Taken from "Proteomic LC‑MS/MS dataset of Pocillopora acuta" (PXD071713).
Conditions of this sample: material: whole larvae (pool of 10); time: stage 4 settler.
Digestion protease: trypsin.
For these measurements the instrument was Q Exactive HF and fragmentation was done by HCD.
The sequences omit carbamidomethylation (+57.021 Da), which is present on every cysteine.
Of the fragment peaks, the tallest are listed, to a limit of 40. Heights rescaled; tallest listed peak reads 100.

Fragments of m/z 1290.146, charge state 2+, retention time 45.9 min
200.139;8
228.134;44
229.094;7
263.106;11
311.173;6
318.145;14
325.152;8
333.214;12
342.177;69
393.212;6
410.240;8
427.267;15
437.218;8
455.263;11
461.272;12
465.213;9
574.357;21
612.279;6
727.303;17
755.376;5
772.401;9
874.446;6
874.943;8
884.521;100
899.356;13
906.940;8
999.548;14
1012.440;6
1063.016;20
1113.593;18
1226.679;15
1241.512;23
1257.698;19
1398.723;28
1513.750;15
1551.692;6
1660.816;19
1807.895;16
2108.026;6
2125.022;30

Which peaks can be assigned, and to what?
333.21 → y3
461.27 → y4
574.36 → y5
884.52 → y8
999.55 → y9
1113.59 → y10
1226.68 → y11
1398.72 → y13
1513.75 → y14
1660.82 → y15
1807.90 → y16
2125.02 → y19
1063.02 → y19 2+
228.13 → b2
342.18 → b3
455.26 → b4
772.40 → b7
325.15 → b3-NH3
755.38 → b7-NH3
200.14 → a2
427.27 → a4
229.09 → int(NN)
311.17 → int(PNV)
318.15 → int(PGY)
465.21 → int(PGYF)
612.28 → int(PGYFF)

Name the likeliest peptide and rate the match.
LNNLPGYFFDGDINDPNVLQSVK
Posterior probability: 0.99

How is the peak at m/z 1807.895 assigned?
That's y16 at m/z 1807.895, in other words the last 16 residues (FFDGDINDPNVLQSVK), charge 1+.

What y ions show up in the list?
y3, y4, y5, y8, y9, y10, y11, y13, y14, y15, y16 and y19.